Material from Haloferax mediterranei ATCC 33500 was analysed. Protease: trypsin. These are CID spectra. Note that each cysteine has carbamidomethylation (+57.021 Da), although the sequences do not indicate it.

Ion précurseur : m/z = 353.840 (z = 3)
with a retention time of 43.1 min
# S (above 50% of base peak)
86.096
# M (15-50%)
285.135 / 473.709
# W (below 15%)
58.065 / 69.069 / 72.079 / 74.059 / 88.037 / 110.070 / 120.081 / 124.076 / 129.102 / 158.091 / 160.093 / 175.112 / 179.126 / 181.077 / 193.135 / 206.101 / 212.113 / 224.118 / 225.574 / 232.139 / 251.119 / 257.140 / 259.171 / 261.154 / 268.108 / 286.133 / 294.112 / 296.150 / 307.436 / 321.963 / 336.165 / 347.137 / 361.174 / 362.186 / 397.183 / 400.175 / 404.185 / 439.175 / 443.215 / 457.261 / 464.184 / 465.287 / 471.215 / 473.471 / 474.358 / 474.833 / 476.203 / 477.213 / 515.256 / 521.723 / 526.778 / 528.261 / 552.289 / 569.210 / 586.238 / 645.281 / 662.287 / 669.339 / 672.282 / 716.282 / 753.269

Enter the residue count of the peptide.
Residues: 8.

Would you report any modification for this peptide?
No, nothing to report.

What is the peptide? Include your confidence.
1. IFHWDEGR - 0.98

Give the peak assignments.
86.096: Imm-L/I, 285.135: int. FH, 473.709: y7^2+, 662.287: y5, 257.140: int. FH-CO, 110.070: Imm-H, 120.081: Imm-F, 476.203: y4, 400.175: y6^2+, 158.091: y1-NH3, 232.139: y2, 586.238: int. FHWD